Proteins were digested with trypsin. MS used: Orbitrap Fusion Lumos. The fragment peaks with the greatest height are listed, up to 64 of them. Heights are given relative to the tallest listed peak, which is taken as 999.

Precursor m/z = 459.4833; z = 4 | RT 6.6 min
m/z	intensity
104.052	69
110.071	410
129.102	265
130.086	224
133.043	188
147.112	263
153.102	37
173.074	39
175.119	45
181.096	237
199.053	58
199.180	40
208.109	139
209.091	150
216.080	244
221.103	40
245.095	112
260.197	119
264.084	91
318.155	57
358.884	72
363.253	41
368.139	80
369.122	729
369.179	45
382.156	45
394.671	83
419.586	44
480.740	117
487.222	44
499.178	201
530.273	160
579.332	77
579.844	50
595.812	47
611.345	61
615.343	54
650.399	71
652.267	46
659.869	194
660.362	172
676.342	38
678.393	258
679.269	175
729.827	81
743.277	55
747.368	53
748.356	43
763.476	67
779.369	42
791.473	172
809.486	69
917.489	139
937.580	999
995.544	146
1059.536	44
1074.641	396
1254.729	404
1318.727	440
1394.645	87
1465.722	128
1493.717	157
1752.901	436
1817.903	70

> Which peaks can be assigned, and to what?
{"104.052": "M immonium", "110.071": "H immonium", "129.102": "y1-H2O", "130.086": "y1-NH3", "133.043": "C(cam) immonium", "147.112": "y1", "208.109": "b2-H2O", "209.091": "b2-NH3", "245.095": "internal-PM[Oxidation]", "260.197": "y2", "358.884": "y9(3+)", "363.253": "y6(2+)", "368.139": "b3-H2O", "369.122": "b3-NH3", "382.156": "internal-PM[Oxidation]H", "499.178": "b4-H2O", "611.345": "y10(2+)", "659.869": "y11(2+)", "678.393": "internal-PDRPLV", "729.827": "b12-H2O(2+)", "743.277": "b6-H2O", "779.369": "b13-H2O(2+)", "937.580": "y8", "1074.641": "y9", "1254.729": "y11-CH4SO", "1318.727": "y11"}

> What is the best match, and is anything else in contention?
QPC[Carbamidomethyl]MPM[Oxidation]HPDRPLVIK (high)

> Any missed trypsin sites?
Zero.

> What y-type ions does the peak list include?
y1, y2, y6, y8, y9, y10 and y11.

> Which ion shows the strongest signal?
The signal at m/z 937.580 corresponds to y8, namely the last 8 residues (PDRPLVIK), charge 1+.

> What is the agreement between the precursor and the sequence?
The m/z should be 459.4836 in theory, so the error is -0.6 ppm.